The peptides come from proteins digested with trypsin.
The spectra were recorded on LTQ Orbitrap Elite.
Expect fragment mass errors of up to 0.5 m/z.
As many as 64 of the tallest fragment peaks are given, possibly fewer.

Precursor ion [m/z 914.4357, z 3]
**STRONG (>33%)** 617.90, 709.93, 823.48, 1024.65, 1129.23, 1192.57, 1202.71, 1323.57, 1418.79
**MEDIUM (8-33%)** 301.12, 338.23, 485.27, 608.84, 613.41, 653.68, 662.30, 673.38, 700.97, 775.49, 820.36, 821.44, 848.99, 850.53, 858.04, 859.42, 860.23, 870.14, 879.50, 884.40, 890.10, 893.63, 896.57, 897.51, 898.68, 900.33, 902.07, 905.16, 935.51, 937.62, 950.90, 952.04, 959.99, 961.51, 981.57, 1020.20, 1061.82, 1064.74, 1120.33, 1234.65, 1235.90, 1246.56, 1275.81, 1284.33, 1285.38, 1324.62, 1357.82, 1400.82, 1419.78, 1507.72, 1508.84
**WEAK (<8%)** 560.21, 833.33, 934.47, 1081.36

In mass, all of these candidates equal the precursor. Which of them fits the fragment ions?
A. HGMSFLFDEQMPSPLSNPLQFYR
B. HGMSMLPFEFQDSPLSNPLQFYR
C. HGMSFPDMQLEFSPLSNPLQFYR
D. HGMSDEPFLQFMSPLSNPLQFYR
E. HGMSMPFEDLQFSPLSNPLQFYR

Answer: A
b and y ions matched: 26 for A, 16 for B, 16 for C, 15 for D and 15 for E.

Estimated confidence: very strong
Ions assigned: b11 1323.57, y12++ 709.93, y6 823.48, y12 1418.79, y8 1024.65, b10 1192.57, y10++ 617.90, b21++ 1202.71, b20++ 1129.23, y7 937.62, y13++ 775.49, b15++ 859.42, b11++ 662.30, b7 820.36, y10 1234.65, y3 485.27, b22++ 1284.33, y4 613.41, b13 1507.72, y12-H2O++ 700.97, b11 iso1 1324.62, b8 935.51, b7 iso1 821.44, b15-H2O++ 850.53, b17++ 959.99, y12 iso1 1419.78, b6 673.38, y16++ 961.51, y2 338.23, b13 iso1 1508.84, y12-H2O 1400.82, b5 560.21